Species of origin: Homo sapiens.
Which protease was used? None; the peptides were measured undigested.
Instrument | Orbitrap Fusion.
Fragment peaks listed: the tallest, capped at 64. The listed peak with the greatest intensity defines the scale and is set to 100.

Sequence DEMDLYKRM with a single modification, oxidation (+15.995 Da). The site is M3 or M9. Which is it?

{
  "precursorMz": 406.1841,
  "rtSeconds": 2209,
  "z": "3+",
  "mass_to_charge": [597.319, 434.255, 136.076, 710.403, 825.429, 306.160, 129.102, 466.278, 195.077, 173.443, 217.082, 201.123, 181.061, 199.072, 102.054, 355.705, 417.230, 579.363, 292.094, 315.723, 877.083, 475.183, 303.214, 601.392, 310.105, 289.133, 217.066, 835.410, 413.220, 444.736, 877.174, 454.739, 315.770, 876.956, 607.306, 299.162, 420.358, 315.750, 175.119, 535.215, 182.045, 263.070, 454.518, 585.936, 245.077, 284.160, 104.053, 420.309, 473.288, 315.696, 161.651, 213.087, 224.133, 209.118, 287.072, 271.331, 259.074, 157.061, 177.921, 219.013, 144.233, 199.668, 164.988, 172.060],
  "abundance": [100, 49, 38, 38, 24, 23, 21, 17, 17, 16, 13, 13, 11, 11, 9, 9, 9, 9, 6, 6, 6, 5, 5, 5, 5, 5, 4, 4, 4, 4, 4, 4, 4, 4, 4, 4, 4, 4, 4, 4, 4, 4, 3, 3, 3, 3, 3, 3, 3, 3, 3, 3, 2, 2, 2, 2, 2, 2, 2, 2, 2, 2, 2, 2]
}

Localization to M3 is in line with y3+ at 434.255, y4+ at 597.319 and y5+ at 710.403; localization to M9 is not. The position is M3, as in DEM[Oxidation]DLYKRM.

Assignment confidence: 99%
Annotated peaks: 102.05 -> E immonium, 104.05 -> M immonium, 136.08 -> Y immonium, 209.12 -> y3-NH3++, 217.08 -> a2+, 245.08 -> b2+, 263.07 -> internal-M[Oxidation]D, 289.13 -> y2-NH3+, 299.16 -> y4++, 306.16 -> y2+, 355.71 -> y5++, 413.22 -> y6++, 417.23 -> y3-NH3+, 434.26 -> y3+, 597.32 -> y4+, 710.40 -> y5+, 825.43 -> y6+